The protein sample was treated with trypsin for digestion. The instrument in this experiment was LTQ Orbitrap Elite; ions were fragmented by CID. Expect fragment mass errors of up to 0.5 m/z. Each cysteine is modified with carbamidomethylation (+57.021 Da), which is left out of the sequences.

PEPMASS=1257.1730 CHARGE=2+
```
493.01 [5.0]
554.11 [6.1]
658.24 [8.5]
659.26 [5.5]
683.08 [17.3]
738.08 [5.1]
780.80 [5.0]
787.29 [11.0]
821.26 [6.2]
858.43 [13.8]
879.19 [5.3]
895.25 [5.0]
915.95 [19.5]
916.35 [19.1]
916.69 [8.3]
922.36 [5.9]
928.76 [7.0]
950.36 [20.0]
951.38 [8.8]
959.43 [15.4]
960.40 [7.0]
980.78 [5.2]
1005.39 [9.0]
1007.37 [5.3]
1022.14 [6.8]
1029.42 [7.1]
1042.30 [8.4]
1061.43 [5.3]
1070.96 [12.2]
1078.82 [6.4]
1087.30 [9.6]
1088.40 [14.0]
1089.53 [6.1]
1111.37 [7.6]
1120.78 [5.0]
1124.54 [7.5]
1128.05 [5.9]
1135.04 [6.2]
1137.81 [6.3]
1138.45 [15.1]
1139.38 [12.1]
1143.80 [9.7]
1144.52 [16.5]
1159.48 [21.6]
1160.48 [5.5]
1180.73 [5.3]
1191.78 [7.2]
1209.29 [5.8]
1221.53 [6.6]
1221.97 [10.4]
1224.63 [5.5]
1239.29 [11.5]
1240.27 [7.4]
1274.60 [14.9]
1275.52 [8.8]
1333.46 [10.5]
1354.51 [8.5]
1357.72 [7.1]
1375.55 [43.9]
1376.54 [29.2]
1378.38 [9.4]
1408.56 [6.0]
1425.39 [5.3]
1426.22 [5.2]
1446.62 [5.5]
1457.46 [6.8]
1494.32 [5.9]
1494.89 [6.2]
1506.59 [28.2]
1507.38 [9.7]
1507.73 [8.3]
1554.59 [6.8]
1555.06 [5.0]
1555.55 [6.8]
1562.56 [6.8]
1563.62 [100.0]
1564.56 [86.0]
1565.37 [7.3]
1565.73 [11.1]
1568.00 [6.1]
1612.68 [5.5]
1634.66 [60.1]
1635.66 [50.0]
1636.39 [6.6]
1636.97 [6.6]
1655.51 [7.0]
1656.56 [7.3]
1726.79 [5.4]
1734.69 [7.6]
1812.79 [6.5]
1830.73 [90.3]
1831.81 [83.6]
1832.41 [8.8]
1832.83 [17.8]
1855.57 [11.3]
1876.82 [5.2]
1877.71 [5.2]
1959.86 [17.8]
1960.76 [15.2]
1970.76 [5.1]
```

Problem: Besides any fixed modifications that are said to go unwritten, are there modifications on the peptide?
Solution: No, nothing to report.

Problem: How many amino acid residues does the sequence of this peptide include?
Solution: Residues: 24.

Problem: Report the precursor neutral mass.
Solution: Result 2512.331 Da; calc: (m/z − 1.00728) × 2.

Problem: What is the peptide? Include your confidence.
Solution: LLLVDEPVAGMTDAETAETAILLK
Confidence in the match: confident, 99%

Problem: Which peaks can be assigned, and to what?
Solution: 554.11 -> b5, 658.24 -> y6, 787.29 -> y7, 858.43 -> y8, 915.95 -> y18^2, 922.36 -> a9, 950.36 -> b9, 951.38 -> b9 iso1, 959.43 -> y9, 960.40 -> y9 iso1, 1007.37 -> b10, 1087.30 -> y21^2, 1088.40 -> y10, 1089.53 -> y10 iso1, 1138.45 -> b11, 1139.38 -> b11 iso1, 1143.80 -> y22^2, 1159.48 -> y11, 1160.48 -> y11 iso1, 1221.53 -> b12-18, 1274.60 -> y12, 1275.52 -> y12 iso1, 1354.51 -> b13, 1375.55 -> y13, 1376.54 -> y13 iso1, 1506.59 -> y14, 1554.59 -> b15, 1563.62 -> y15, 1564.56 -> y15 iso1, 1634.66 -> y16, 1635.66 -> y16 iso1, 1655.51 -> b16, 1656.56 -> b16 iso1, 1726.79 -> b17, 1812.79 -> y18-18, 1830.73 -> y18, 1831.81 -> y18 iso1, 1959.86 -> y19, 1960.76 -> y19 iso1

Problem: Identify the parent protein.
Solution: Urea ABC transporter ATP-binding protein UrtD (urtD, A0A3S3XZE6, Rhizobium leguminosarum), residues 173 to 196; the same sequence is also encoded elsewhere (other genes: 6).

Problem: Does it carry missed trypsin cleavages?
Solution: No missed sites.

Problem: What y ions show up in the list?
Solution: y6, y7, y8, y9, y10, y11, y12, y13, y14, y15, y16, y18, y19, y21 and y22.